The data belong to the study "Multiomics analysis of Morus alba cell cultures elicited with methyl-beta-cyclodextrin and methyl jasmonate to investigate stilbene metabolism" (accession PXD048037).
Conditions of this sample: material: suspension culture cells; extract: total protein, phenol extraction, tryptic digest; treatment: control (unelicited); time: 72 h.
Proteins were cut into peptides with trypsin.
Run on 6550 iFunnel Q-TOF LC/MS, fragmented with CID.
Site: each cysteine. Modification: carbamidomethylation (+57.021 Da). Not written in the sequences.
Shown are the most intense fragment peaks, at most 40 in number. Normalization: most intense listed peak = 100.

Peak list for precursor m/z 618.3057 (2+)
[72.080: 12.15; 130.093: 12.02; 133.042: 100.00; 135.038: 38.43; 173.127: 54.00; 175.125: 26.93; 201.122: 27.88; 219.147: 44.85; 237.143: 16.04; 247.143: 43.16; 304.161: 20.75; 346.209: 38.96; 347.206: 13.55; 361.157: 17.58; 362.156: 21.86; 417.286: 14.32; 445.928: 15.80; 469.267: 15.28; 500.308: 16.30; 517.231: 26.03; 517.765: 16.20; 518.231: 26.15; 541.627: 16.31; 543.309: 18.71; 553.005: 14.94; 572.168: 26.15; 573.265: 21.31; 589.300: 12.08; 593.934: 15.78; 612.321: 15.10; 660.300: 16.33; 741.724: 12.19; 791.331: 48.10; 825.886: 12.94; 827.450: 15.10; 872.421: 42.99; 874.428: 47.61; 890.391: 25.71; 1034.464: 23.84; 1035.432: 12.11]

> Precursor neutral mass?
1234.597 Da, the result of (m/z minus 1.00728) times 2.

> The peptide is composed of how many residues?
Number of residues: 11.

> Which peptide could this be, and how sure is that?
FVVVMSGPDER - high, 99%

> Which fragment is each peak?
- 791.33: y(7)
- 219.15: a(2)
- 247.14: b(2)
- 346.21: b(3)
- 890.39: y(8)
- 573.27: y(5)
- 304.16: y(2)
- 660.30: y(6)
- 72.08: imm. V

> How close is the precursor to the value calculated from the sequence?
theoretical_mz=618.3081; error=-3.9 ppm.